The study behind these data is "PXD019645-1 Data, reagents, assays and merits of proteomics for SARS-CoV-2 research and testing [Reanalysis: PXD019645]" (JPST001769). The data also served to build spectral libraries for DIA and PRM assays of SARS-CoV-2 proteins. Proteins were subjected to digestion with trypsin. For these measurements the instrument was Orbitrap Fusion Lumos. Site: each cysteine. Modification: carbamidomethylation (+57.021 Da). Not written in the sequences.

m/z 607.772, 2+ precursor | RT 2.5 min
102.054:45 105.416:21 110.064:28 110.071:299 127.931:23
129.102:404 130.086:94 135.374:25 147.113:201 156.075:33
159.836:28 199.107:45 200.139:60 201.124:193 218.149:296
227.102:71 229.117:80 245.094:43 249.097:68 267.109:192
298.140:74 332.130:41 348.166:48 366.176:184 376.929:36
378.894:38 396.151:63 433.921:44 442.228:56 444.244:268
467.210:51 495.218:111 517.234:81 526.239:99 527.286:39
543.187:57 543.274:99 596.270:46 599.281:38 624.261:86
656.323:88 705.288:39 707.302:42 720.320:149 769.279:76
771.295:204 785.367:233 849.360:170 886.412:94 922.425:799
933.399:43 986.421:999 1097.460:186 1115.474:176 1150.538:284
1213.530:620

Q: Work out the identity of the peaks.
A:
- 147.113: y1 +K
- 218.149: y2 +A
- 444.244: y4 +PE
- 720.320: y6 +EM[Oxidation]
- 849.360: y7 +E
- 986.421: y8 +H
- 1115.474: y9 +E
- 229.117: b2 +VE
- 366.176: b3 +H
- 495.218: b4 +E
- 624.261: b5 +E
- 771.295: b6 +M[Oxidation]
- 129.102: y1-H2O
- 130.086: y1-NH3
- 200.139: y2-H2O
- 656.323: y6-CH4SO
- 785.367: y7-CH4SO
- 922.425: y8-CH4SO
- 1097.460: y9-H2O
- 348.166: b3-H2O
- 707.302: b6-CH4SO
- 201.124: a2
- 596.270: a5
- 199.107: internal-PE-CO
- 227.102: internal-PE
- 245.094: internal-M[Oxidation]P
- 249.097: internal-EH-H2O
- 267.109: internal-EH
- 298.140: internal-PEA
- 396.151: internal-EHE
- 543.187: internal-HEEM[Oxidation]
- 102.054: immonium E
- 110.071: immonium H

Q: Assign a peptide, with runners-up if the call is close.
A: VEHEEM[Oxidation]PEAK
How sure: secure

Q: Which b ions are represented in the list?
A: b2, b3, b4, b5 and b6.

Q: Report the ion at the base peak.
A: It is y8 at m/z 986.421: the last 8 residues (HEEMPEAK), charge 1+.